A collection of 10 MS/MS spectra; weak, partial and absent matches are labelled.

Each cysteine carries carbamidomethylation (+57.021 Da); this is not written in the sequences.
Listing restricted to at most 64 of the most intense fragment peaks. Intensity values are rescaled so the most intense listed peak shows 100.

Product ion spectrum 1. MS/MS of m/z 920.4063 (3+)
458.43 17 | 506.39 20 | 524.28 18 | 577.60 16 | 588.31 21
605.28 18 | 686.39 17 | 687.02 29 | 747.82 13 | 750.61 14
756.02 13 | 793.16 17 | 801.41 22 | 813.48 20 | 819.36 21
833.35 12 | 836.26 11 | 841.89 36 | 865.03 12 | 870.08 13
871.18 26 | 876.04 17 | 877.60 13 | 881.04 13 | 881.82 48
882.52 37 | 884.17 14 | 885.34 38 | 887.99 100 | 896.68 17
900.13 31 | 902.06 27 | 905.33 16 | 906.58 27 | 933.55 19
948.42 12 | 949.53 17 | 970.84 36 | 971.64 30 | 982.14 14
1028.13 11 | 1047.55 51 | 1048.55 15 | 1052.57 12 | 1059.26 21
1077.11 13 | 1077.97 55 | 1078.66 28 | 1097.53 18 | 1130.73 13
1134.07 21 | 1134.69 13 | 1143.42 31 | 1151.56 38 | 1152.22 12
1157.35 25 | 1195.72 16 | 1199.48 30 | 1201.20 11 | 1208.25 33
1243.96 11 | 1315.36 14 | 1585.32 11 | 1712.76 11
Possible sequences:
1. SDAALFTLEEGSS[Phospho]PVQNPSTAAEDSR (confidence 60%)
2. SDAALFTLEEGS[Phospho]SPVQNPSTAAEDSR (confidence 35%)
The site of the modification is ambiguous.
Neutral mass: 2758.197 Da
Marked peaks under the best match: 506.39: y4, 524.28: y10++, 588.31: y11++ or b6-NH3, 605.28: b6, 686.39: y13++, 793.16: b15++ or y16-H3PO4++, 801.41: b8-H2O, 813.48: y15++, 819.36: b8 or y8-NH3, 836.26: y8, 841.89: y16++, 865.03: b17-H3PO4++, 887.99: p-H3PO4+++, 906.58: y17++, 933.55: y9, 948.42: b9, 970.84: y18++, 1047.55: y10, 1048.55: y10 iso1, 1077.97: y20++, 1134.69: b11, 1143.42: b23-H3PO4++, 1151.56: y21++, 1208.25: y22++, 1243.96: y23++ or b25-H3PO4++, 1712.76: b16

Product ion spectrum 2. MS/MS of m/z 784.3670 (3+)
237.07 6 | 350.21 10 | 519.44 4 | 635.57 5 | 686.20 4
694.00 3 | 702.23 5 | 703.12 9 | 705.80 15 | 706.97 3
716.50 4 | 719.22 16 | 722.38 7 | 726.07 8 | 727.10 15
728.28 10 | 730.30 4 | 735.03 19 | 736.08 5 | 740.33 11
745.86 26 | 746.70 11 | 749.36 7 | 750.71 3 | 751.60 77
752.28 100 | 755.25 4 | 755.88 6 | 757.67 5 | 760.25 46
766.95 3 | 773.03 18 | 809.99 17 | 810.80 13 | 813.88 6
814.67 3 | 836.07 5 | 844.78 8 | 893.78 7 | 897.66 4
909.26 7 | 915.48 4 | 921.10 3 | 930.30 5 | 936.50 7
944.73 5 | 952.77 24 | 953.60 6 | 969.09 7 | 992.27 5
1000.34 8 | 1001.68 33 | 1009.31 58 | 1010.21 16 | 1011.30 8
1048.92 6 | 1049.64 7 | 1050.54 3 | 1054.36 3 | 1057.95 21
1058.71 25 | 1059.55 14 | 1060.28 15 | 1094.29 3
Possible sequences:
1. VHLSES[Phospho]PKAASSTQEAERESK (confidence 85%)
Neutral mass: 2350.079 Da
Marked peaks: 237.07: b2, 350.21: b3, 519.44: y4, 703.12: b20-H3PO4+++ or b14-H3PO4++, 705.80: y19+++, 719.22: y6, 809.99: y15++, 952.77: y18-H3PO4++, 1001.68: y18++, 1009.31: y19-H3PO4++, 1057.95: y19++

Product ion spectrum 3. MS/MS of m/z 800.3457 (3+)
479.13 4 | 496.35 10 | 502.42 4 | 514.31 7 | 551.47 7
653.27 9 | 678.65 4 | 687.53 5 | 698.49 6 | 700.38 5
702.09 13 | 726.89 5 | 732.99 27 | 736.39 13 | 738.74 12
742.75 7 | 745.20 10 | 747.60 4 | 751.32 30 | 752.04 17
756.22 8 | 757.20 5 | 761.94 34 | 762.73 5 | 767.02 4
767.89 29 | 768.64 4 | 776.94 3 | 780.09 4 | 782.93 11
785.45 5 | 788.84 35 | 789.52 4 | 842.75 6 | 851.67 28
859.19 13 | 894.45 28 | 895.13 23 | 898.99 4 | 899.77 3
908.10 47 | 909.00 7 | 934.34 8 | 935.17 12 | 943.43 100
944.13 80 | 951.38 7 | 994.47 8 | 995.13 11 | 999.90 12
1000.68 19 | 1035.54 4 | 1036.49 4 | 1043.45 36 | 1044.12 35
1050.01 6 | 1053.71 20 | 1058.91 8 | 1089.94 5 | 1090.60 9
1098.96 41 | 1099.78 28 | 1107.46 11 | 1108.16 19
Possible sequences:
1. GQQSIAIDDSNTS[Phospho]GHENRDFK (confidence 50%)
2. GQQSIAIDDS[Phospho]NTSGHENRDFK (confidence 35%)
3. GQQSIAIDDSNT[Phospho]SGHENRDFK (confidence 15%)
The site of the modification is ambiguous.
Neutral mass: 2398.015 Da
Marked peaks under the best match: 496.35: b5-H2O, 514.31: b5, 687.53: y12-H3PO4++, 698.49: b7, 736.39: y12++, 747.60: b15-H3PO4++, 767.89: p-H3PO4+++, 851.67: y14++, 894.45: y16-H3PO4++, 908.10: y15++, 943.43: y16++, 994.47: y18-H3PO4++, 999.90: y17++, 1043.45: y18++, 1053.71: b19++, 1107.46: y19++

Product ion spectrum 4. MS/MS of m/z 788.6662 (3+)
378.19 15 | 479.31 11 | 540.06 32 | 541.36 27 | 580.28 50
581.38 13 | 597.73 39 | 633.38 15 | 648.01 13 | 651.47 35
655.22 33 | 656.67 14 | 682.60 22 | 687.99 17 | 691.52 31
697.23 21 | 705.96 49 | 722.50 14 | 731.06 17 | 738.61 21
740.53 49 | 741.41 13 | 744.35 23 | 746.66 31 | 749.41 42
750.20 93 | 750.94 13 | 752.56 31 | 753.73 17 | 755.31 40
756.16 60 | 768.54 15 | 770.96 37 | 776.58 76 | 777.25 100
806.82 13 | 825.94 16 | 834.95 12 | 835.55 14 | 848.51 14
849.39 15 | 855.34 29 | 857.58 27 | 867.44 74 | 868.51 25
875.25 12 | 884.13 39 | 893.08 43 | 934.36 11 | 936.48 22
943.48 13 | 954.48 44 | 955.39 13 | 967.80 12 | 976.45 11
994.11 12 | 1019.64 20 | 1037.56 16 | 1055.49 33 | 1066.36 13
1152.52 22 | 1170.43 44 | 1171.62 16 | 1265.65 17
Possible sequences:
1. SS[Phospho]SARGDNPELDTSDTATTSGSK (confidence 35%)
2. S[Phospho]SSARGDNPELDTSDTATTSGSK (confidence 35%)
3. SSS[Phospho]ARGDNPELDTSDTATTSGSK (confidence 25%)
The site of the modification is ambiguous.
Neutral mass: 2362.977 Da
Marked peaks under the best match: 378.19: y4, 479.31: y5, 541.36: b10++, 580.28: y6, 581.38: y6 iso1, 597.73: b11++, 633.38: y7-H2O or y13-H2O++, 651.47: y7 or y19+++, 655.22: b12++, 705.96: b13++, 749.41: b14++, 752.56: y8, 753.73: y8 iso1, 756.16: p-H3PO4+++, 806.82: b15++, 848.51: b16-H2O++, 849.39: y9-H2O, 855.34: b8, 857.58: b16++, 867.44: y9, 868.51: y9 iso1, 893.08: b17++, 934.36: b9-H2O or b18-H2O++, 936.48: y10-H2O, 943.48: b18++, 954.48: y10, 955.39: y10 iso1, 976.45: y19++, 994.11: b19++, 1037.56: b20++, 1055.49: y11 or y21++, 1152.52: y12-H2O, 1170.43: y12, 1171.62: y12 iso1, 1265.65: y13-H2O

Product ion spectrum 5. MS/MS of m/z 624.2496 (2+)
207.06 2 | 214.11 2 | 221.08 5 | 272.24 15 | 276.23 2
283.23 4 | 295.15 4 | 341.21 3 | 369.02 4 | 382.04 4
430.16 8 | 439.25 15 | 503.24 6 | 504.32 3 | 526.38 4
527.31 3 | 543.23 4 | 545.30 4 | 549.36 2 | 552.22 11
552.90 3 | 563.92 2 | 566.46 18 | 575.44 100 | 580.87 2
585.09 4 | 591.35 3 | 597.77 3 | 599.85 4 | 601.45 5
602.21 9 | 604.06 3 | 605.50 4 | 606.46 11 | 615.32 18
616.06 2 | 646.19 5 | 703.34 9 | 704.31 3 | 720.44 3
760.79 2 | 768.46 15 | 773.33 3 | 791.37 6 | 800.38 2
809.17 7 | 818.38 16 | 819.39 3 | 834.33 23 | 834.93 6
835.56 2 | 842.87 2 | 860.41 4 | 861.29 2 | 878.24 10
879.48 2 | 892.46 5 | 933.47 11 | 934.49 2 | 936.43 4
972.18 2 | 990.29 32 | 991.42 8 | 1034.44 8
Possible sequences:
1. SGLGDDTYS[Phospho]PR (confidence 99%)
Neutral mass: 1246.485 Da
Marked peaks: 272.24: y2, 341.21: y3-H3PO4, 430.16: b5, 439.25: y3, 545.30: b6, 552.22: y9++, 575.44: p-H3PO4++, 602.21: y4, 615.32: p-H2O++, 646.19: b7, 703.34: y5, 704.31: y5 iso1, 720.44: y6-H3PO4, 791.37: b8-H2O, 800.38: y6-H2O, 818.38: y6, 819.39: y6 iso1, 878.24: b9-H3PO4, 892.46: y8-H3PO4, 933.47: y7, 934.49: y7 iso1, 990.29: y8, 991.42: y8 iso1

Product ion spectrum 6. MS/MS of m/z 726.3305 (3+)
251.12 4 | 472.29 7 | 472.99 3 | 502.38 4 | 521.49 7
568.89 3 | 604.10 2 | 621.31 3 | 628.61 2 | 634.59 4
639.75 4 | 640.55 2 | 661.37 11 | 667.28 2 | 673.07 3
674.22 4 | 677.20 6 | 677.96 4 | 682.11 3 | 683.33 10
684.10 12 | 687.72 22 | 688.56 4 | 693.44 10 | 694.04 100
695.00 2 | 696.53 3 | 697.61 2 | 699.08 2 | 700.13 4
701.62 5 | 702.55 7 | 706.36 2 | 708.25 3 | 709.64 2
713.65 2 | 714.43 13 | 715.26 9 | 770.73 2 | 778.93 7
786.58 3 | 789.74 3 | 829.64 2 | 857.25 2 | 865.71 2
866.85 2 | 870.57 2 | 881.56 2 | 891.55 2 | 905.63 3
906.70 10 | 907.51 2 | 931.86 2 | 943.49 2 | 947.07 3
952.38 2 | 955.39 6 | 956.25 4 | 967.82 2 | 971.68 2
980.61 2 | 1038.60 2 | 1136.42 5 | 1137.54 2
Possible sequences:
1. HLQEIPRS[Phospho]PS[Phospho]ASPDNGIAK (confidence 50%)
2. HLQEIPRS[Phospho]PSAS[Phospho]PDNGIAK (confidence 40%)
The site of the modification is ambiguous.
Neutral mass: 2175.970 Da
Marked peaks under the best match: 251.12: b2, 472.29: b8-H3PO4++, 502.38: y5, 568.89: y11++, 621.31: b5, 639.75: b11-H3PO4++, 683.33: b12-H3PO4++, 694.04: p-H3PO4+++, 714.43: y7, 778.93: y14++, 786.58: y15-H3PO4++, 943.49: b8-H3PO4, 980.61: b17++, 1038.60: y11-H3PO4, 1136.42: y11, 1137.54: y11 iso1

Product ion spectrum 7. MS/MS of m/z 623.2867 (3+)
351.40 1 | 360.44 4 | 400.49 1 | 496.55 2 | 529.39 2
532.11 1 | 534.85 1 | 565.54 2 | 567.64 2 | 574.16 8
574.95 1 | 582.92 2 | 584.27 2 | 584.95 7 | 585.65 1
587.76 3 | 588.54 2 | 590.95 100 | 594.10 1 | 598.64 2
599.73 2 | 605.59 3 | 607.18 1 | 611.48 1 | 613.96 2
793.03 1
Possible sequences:
1. APDHADYVIS[Phospho]PSFGRR (confidence 65%)
2. APDHADYVISPS[Phospho]FGRR (confidence 20%)
3. APDHADY[Phospho]VISPSFGRR (confidence 5%)
The site of the modification is ambiguous.
Neutral mass: 1866.838 Da
Marked peaks under the best match: 360.44: y6++, 496.55: y13-H3PO4+++, 590.95: p-H3PO4+++

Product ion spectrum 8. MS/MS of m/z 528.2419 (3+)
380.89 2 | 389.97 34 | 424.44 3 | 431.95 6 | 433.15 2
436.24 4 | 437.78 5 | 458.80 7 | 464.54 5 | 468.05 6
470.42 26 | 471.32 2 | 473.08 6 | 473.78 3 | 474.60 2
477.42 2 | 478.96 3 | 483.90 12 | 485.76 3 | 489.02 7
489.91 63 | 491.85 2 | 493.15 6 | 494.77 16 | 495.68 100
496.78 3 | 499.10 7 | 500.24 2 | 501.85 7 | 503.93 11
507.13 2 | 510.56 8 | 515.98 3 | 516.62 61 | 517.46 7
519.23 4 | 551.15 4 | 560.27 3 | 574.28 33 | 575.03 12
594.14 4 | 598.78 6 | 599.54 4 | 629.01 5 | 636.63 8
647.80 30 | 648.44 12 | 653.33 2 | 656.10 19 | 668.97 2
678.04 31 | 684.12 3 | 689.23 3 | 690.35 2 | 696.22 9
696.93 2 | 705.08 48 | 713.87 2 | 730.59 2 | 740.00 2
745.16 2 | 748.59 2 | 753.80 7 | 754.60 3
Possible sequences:
1. SSNFDSS[Phospho]PPRRPR (confidence 90%)
2. SSNFDS[Phospho]SPPRRPR (confidence 10%)
The site of the modification is ambiguous.
Neutral mass: 1581.704 Da
Marked peaks under the best match: 389.97: y6++, 436.24: b4, 470.42: y11+++ or b12+++, 495.68: p-H3PO4+++, 516.62: y8++, 551.15: b5, 574.28: y9++, 647.80: y10++, 705.08: y11++ or b12++

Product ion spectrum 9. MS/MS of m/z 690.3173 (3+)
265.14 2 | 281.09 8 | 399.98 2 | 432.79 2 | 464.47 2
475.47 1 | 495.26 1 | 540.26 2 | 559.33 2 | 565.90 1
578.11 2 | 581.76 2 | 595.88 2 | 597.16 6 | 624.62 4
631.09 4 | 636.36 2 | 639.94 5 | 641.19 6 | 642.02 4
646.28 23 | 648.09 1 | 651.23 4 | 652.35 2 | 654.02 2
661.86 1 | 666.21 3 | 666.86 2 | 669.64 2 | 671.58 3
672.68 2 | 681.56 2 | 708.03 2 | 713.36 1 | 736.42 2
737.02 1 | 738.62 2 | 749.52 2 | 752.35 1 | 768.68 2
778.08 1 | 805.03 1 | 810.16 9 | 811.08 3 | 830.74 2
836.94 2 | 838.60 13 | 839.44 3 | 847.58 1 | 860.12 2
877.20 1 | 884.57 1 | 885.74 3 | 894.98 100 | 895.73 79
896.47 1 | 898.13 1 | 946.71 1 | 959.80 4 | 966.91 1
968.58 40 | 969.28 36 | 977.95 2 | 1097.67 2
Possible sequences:
1. KKDEPAEESDGDLGFGLFD (confidence 95%)
Neutral mass: 2067.930 Da
Marked peaks: 281.09: y2, 399.98: b7++, 464.47: b8++, 646.28: b18+++, 736.42: b14++, 810.16: b15++, 838.60: b16++, 894.98: b17++, 968.58: b18++

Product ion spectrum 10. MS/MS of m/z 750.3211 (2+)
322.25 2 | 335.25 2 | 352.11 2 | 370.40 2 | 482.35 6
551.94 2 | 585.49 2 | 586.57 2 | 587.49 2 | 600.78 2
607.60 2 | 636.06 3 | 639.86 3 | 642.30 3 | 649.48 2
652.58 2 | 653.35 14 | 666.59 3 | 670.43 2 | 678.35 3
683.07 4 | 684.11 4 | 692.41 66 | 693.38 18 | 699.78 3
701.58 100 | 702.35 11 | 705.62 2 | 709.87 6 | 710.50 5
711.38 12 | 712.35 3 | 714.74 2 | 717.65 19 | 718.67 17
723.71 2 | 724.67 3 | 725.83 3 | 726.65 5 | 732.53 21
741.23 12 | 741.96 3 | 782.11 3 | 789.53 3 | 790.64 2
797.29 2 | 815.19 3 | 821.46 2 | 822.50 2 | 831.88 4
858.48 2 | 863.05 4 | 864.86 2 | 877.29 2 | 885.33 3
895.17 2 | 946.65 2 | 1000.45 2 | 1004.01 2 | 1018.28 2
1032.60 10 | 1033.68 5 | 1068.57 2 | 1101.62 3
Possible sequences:
1. AGTAS[Phospho]PNEPIFCR (confidence 85%)
Neutral mass: 1498.628 Da
Marked peaks: 335.25: y2, 370.40: b5-H3PO4, 482.35: y3, 692.41: y5, 693.38: y5 iso1, 701.58: p-H3PO4++, 710.50: b8-H3PO4, 741.23: p-H2O++, 821.46: y6, 1032.60: y8, 1033.68: y8 iso1, 1101.62: y9-H3PO4

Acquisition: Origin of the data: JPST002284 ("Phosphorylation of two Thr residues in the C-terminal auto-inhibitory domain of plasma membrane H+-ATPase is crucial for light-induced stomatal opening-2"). The sample derives from Arabidopsis thaliana. Proteolysis: trypsin. Acquisition was done on LTQ Orbitrap. Low-resolution MS/MS; allow 0.5 m/z on fragment masses.